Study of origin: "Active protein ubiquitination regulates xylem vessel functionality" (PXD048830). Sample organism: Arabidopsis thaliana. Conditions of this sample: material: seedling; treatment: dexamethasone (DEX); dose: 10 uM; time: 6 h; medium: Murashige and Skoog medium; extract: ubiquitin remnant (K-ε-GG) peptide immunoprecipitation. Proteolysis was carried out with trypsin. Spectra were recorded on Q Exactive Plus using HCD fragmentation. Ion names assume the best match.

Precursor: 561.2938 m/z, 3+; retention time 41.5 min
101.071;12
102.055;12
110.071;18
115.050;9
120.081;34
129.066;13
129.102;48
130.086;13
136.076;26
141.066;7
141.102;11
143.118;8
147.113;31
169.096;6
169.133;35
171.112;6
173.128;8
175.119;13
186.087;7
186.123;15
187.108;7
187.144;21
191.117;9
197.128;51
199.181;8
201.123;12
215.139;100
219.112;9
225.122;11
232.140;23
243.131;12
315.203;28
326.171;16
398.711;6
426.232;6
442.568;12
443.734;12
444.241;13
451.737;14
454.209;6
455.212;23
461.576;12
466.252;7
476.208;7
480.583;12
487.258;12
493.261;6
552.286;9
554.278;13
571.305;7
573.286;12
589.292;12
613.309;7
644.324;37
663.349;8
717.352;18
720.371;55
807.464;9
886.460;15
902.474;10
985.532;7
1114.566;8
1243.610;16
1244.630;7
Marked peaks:
- 147.113: y1
- 315.203: y3
- 444.241: y4
- 573.286: y5
- 644.324: y6
- 886.460: y7
- 443.734: y7^2
- 985.532: y8
- 493.261: y8^2
- 1114.566: y9
- 1243.610: y10
- 720.371: y12^2
- 480.583: y12^3
- 243.131: b2
- 129.102: y1-H2O
- 130.086: y1-NH3
- 201.123: y2-NH3
- 426.232: y4-H2O
- 613.309: y10-H2O^2
- 225.122: b2-H2O
- 102.055: a1
- 215.139: a2
- 326.171: int. PVE
- 455.212: int. PVEE
- 554.278: int. PVEEV
Rank 1: EIPVEEVK(+114.04)AEEPAK (99%)
Explained intensity: 51%; Bond coverage: 10 of 13; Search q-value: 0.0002; Neutral mass: 1680.860 Da